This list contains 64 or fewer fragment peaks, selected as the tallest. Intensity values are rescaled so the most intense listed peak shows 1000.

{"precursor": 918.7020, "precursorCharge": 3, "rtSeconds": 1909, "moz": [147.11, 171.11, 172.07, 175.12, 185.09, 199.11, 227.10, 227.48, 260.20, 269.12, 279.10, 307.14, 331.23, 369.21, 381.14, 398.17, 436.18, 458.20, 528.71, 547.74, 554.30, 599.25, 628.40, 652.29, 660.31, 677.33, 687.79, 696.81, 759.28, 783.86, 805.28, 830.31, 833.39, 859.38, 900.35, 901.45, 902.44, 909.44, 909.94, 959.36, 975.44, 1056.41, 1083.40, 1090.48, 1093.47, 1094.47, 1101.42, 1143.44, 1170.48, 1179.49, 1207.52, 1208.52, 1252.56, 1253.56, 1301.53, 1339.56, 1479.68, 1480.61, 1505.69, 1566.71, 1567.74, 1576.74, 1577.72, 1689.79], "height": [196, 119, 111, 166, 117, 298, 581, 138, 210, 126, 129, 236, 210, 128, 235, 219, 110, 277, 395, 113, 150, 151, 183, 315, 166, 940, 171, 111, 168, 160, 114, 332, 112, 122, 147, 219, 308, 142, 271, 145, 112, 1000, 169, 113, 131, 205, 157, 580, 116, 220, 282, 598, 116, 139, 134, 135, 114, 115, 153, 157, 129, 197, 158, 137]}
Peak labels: y1+ 147.11, y2+ 307.14, y3+ 436.18, y4+ 599.25, y5+ 759.28, y6+ 830.31, y7+ 959.36, y8+ 1056.41, y8++ 528.71, y9+ 1143.44, b2+ 172.07, b3+ 269.12, b4+ 398.17, b4-NH3+ 381.14
Candidate: GNPEPPASGEMDDNSLSPEAC[+57.0215]YEC[+57.0215]K
Conf.: 0.99
Not ruled out: none
PTMs: carbamidomethylation on C21 and carbamidomethylation on C24; Molecular formula: C111H168N30O46S3; Mass error: -1.8 ppm; Explained intensity: 29%; From protein: Fibrillin-1 (FBN1, P98133); Neutral mass: 2753.084 Da
Probably co-isolated: REGDVAAC[+57.0215]YANPSLALK [z=2] - y2+ 260.20, y3+ 331.23, b4+ 458.20, y6+ 628.40, b10+ 1093.47, b11+ 1207.52

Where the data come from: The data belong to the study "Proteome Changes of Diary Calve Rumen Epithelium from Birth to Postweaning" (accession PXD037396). Sampled organism(s): Bos taurus. Conditions of this sample: strain: Holstein; material: rumen epithelium. Proteins were cut into peptides with trypsin. These are HCD spectra acquired on Q Exactive HF.